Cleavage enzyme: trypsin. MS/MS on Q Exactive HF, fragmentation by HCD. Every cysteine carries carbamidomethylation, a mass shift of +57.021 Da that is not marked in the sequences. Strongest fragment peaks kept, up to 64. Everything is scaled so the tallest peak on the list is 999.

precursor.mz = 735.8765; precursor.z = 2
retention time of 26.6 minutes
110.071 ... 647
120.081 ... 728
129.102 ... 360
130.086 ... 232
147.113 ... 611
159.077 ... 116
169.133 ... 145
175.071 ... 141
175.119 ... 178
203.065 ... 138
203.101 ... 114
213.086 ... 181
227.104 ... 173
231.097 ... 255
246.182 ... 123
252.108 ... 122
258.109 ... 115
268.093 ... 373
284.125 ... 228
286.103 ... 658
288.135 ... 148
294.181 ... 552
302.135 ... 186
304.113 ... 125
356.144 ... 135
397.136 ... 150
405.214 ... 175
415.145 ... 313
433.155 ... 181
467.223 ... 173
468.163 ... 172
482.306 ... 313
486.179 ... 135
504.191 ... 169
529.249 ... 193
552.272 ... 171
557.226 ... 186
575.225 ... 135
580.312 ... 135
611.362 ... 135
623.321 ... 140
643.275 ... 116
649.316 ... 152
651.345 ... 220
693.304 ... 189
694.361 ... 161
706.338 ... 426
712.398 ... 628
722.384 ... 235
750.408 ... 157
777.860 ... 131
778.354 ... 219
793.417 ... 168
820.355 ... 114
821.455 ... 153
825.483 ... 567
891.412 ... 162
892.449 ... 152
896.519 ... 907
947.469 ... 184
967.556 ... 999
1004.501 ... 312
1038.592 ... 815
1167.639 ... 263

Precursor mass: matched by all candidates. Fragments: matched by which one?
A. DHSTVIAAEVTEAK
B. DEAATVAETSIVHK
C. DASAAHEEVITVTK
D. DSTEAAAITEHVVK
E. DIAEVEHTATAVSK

D, peptide DSTEAAAITEHVVK.

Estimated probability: 99%
Annotation:
110.071 → immonium H
129.102 → y1-H2O
130.086 → y1-NH3
147.113 → y1
175.071 → a2
203.065 → b2
203.101 → int TE-CO
213.086 → int TE-H2O
231.097 → int TE
246.182 → y2
284.125 → int TEA-H2O
286.103 → b3-H2O
302.135 → int TEA
304.113 → b3
415.145 → b4-H2O
433.155 → b4
467.223 → int TEHV
482.306 → y4
486.179 → b5-H2O
504.191 → b5
557.226 → b6-H2O
575.225 → b6
712.398 → y6
825.483 → y7
896.519 → y8
967.556 → y9
1038.592 → y10
1167.639 → y11